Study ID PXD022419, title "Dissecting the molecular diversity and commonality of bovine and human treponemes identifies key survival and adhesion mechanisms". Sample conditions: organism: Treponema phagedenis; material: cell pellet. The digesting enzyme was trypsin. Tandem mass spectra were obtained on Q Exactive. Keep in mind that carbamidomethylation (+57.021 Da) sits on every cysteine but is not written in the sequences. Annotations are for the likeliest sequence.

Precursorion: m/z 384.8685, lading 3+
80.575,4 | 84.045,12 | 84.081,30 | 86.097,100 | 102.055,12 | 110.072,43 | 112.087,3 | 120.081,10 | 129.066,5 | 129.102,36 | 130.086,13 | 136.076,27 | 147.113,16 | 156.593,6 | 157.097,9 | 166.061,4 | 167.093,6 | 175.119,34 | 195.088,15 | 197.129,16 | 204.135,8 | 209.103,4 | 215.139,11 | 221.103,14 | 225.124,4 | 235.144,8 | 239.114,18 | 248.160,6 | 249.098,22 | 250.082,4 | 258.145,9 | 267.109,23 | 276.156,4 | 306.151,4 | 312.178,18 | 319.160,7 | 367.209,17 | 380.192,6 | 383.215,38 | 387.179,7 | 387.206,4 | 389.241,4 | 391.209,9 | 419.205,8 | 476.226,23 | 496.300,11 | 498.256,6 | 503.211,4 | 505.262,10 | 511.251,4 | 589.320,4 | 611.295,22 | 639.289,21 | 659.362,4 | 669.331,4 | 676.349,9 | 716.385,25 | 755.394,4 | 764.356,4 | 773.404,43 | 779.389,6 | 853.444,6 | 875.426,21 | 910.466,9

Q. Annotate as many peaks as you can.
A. 147.113 = y1+, 276.156 = y2+, 389.241 = y3+, 589.320 = y5+, 676.349 = y6+, 773.404 = y7+, 387.206 = y7++, 910.466 = y8+, 380.192 = b3+, 764.356 = b7+, 129.102 = y1-H2O+, 130.086 = y1-NH3+, 258.145 = y2-H2O+, 755.394 = y7-H2O+, 511.251 = y9-H2O++, 225.124 = b2-H2O+, 215.139 = a2+, 498.256 = internal PSAEI, 84.045 = immonium E-H2O, 84.081 = immonium K-NH3, 86.097 = immonium L/I, 102.055 = immonium E, 110.072 = immonium H

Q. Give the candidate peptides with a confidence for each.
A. IEHPSAEIEK (99%)
Probable second peptide in the scan: EIGHGYLAHR [z=3] - 175.119 = y1+, 312.178 = y2+, 383.215 = y3+, 496.300 = y4+, 659.362 = y5+, 716.385 = y6+, 853.444 = y7+